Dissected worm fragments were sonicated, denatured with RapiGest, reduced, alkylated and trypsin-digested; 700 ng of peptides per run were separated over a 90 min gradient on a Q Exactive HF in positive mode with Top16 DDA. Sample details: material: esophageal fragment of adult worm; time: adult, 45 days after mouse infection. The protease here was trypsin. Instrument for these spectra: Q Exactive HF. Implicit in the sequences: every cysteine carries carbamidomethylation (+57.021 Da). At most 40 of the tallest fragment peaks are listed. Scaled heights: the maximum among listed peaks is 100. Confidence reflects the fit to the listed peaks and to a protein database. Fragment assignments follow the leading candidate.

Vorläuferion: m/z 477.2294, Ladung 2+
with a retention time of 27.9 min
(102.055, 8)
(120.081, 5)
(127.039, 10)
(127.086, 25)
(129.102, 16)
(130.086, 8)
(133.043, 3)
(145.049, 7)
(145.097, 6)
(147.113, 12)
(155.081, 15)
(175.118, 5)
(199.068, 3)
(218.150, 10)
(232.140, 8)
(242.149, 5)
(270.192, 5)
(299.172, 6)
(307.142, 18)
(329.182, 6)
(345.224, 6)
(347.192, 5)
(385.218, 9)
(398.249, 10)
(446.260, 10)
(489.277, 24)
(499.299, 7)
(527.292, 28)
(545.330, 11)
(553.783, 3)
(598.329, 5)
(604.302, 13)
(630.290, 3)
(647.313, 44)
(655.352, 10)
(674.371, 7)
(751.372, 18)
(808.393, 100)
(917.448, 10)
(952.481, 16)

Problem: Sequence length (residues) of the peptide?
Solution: It has 7 residues.

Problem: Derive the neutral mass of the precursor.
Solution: 952.444 Da, obtained as 2 × (m/z − 1.00728).

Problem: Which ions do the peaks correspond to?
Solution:
mz,ion
147.113,y1+ +K
307.142,y2+ +C
270.192,b2+ +RL
385.218,b3+ +D
647.313,b5+ +FD
129.102,y1-H2O+
130.086,y1-NH3+
630.290,b5-NH3+
120.081,imm F
133.043,imm C(cam)

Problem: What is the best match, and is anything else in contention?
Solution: RLDFDCK
How sure: 98%
Likely co-fragmented peptide: RIQEAGTEVVEAK/3 at m/z 477.26, with y2+ 218.150, y3+ 347.192, b3+ 398.249, y4+ 446.260, b4+ 527.292, y5+ 545.330, b5+ 598.329, b6+ 655.352, y6+ 674.371